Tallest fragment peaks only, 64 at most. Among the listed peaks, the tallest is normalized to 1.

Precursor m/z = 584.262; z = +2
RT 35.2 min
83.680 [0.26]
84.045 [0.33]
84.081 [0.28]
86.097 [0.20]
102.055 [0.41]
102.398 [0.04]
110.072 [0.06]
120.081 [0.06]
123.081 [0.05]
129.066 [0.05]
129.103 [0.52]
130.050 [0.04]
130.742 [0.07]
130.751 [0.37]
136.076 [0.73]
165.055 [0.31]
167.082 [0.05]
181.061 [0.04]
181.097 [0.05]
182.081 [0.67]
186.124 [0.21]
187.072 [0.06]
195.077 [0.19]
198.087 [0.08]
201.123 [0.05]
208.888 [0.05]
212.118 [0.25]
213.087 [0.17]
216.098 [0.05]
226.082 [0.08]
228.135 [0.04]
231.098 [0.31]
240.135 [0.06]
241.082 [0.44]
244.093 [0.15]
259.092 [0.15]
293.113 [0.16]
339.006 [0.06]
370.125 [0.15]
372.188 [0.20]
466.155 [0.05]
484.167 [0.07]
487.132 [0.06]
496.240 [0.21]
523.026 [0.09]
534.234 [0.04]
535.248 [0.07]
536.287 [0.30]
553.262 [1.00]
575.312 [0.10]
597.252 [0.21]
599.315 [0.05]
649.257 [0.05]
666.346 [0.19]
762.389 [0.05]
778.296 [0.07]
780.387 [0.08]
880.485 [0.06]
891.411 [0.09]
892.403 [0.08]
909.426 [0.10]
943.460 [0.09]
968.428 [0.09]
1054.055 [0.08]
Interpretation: EEENLGKGEY
Conf.: high
Competing matches: -
Mods: none
Share of listed intensity explained: 62%
Cleavages seen: 6 of 9
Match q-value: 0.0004
Protein: Nestin (NES, P48681)
Protein positions: 919-928
Protein's organism: Homo sapiens
Measured neutral mass: 1166.509 Da
Residues the ladder does not order: K7-E9
Peak annotations: 182.081 [y1] | 496.240 [y4] | 553.262 [y5] | 666.346 [y6] | 780.387 [y7] | 909.426 [y8] | 259.092 [b2] | 293.113 [y2-H2O] | 535.248 [y5-H2O] | 892.403 [y8-NH3] | 241.082 [b2-H2O] | 370.125 [b3-H2O] | 484.167 [b4-H2O] | 597.252 [b5-H2O] | 968.428 [b9-H2O] | 102.055 [a1] | 231.098 [a2] | 186.124 [int(GK)] | 187.072 [int(GE)] | 216.098 [int(EN-CO)] | 226.082 [int(EN-H2O)] | 228.135 [int(NL)] | 244.093 [int(EN)] | 372.188 [int(GKGE)] | 84.045 [imm(E-H2O)] | 84.081 [imm(K-NH3)] | 86.097 [imm(L/I)] | 136.076 [imm(Y)]

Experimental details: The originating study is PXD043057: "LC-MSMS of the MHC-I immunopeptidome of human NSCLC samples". The sample was taken from Homo sapiens. Sample conditions: material: lung tumor tissue; clinical group: non-small cell lung carcinoma; extract: MHC class I immunoprecipitation (W6/32), eluted peptides. The peptides were not produced by a protease digestion step. Data acquired on orbitrap.